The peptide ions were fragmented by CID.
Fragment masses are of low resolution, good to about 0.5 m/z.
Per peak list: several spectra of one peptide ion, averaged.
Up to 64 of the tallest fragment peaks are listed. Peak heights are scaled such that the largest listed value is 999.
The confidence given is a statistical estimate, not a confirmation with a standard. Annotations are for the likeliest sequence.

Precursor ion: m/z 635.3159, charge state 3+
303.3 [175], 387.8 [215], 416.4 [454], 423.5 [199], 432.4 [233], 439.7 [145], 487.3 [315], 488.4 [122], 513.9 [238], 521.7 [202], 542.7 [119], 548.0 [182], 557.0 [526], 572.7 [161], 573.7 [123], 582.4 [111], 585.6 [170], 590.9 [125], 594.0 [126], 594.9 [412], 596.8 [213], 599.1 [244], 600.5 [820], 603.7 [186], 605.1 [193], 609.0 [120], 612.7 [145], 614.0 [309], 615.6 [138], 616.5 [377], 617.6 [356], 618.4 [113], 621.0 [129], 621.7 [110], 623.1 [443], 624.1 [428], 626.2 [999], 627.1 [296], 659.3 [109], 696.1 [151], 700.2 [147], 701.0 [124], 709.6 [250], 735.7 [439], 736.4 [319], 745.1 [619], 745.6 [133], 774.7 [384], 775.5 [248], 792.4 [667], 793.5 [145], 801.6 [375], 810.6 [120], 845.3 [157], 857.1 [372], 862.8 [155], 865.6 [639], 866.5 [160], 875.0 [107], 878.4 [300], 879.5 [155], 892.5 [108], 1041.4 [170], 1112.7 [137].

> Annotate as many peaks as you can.
| m/z | ion |
|---|---|
| 303.3 | y2 +QR |
| 416.4 | y3 +L |
| 487.3 | y4 +A |
| 792.4 | y7 +GM(ox)T |
| 432.4 | y8²⁺ +A |
| 513.9 | y9²⁺ +Y |
| 616.5 | y16³⁺ |
| 878.4 | b8 |
| 439.7 | b8²⁺ |
| 557.0 | b10²⁺ +YA |
| 585.6 | b11²⁺ +G |
| 659.3 | b12²⁺ +M(ox) |
| 709.6 | b13²⁺ +T |
| 745.1 | b14²⁺ +A |
| 801.6 | b15²⁺ +L |
| 865.6 | b16²⁺ +Q |
| 488.4 | y4+i |
| 793.5 | y7+i |
| 879.5 | b8+i |

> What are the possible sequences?
GLHVNEDIYAGM(ox)TALQR (confidence 0.99)